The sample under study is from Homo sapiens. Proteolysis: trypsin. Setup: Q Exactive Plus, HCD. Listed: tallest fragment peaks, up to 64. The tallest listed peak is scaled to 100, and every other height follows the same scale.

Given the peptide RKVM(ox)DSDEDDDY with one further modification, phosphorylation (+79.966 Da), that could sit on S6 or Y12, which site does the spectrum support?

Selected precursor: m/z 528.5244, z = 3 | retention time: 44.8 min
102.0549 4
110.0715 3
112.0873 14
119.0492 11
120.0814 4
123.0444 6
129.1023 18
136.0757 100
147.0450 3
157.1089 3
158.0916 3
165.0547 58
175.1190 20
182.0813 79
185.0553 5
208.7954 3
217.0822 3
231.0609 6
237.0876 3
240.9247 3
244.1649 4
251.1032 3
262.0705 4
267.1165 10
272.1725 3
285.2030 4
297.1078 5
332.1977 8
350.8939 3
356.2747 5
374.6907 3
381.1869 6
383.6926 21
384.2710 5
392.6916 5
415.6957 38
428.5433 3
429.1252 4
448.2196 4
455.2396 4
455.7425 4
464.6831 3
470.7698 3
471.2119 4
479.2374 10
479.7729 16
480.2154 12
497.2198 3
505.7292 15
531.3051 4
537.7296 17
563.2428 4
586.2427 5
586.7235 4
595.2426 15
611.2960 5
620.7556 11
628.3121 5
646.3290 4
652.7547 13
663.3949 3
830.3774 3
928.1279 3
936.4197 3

It sits on S6: RKVM(ox)DS(ph)DEDDDY. Localization to S6 is in line with y1 at 182.0813, y2 at 297.1078 and b9(2+) at 586.7235; localization to Y12 is not.

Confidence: 0.99
Peak identities: y1 +Y 182.08, y2 +D 297.11, b2 +RK 285.20, b3 +V 384.27, b4 +M(ox) 531.31, b5 +D 646.33, b7(2+) +S(ph)D 464.68, b9(2+) +ED 586.72, b7-98 830.38, b7-98(2+) 415.70, b8-98(2+) 480.22, b9-98(2+) 537.73, b10-98(2+) 595.24, b11-98(2+) 652.75, a3 356.27, internal DD 231.06, immonium E 102.05, immonium R-17 112.09, immonium Y 136.08